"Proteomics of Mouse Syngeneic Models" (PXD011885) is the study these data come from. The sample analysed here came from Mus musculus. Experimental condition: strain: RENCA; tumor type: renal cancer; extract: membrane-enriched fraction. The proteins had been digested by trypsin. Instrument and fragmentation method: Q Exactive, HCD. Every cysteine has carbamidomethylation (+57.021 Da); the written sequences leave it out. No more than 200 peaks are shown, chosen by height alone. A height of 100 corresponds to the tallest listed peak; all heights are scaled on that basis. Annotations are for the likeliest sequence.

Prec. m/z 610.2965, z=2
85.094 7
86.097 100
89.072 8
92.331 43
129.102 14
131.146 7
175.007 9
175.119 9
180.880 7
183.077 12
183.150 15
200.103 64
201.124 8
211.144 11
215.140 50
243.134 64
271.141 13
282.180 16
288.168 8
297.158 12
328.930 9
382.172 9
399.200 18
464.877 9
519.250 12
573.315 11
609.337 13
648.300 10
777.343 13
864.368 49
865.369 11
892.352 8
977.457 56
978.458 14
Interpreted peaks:
y_1: 175.119
y_5: 519.250
y_6: 648.300
y_7: 777.343
y_8: 864.368
y_9: 977.457
b_2: 243.134
a_2: 215.140
int. LS: 201.124
immonium L/I: 86.097
y_8 13C: 865.369
y_9 13C: 978.458
Assignment: IELSEEGTEGR [high, 99%]
PTMs: none | Chemical formula: C49H82N14O22 | Calculated monoisotopic mass: 1218.5728 Da | Error: +4.6 ppm | Share of listed intensity explained: 55% | Backbone bonds with an ion: 6 of 10 | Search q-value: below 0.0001 | Protein match: Motile sperm domain-containing protein 3 (Mospd3, Q8BGG6) | Protein positions: 114-124 | Organism: Mus musculus | Order not shown by the fragments: I1-E2, G7-G10